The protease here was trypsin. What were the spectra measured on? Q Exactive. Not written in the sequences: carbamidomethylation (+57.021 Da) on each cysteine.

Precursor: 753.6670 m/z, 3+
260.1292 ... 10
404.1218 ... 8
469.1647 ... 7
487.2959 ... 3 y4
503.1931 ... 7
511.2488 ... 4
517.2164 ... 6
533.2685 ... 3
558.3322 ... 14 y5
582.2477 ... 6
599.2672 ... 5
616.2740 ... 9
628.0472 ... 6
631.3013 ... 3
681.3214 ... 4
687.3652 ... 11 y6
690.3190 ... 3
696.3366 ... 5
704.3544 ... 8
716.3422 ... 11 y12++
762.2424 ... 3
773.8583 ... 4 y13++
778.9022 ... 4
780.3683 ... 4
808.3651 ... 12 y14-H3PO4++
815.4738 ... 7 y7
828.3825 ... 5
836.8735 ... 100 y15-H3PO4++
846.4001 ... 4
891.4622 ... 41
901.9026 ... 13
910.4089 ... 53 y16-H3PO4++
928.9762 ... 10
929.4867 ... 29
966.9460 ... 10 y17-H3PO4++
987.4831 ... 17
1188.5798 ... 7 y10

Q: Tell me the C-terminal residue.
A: R, arginine.

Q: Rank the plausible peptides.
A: {"IDLFGS[Phospho]DNEEEDKEAAQLR": 0.99}

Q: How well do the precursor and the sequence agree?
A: The error is +2.3 ppm relative to the theoretical m/z of 753.6653.

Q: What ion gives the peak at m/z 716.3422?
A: m/z 716.3422 is y12++: the last 12 residues (NEEEDKEAAQLR), charge 2+.

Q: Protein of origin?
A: Elongation factor 1-delta (EEF1D, P29692), residues 157 to 175.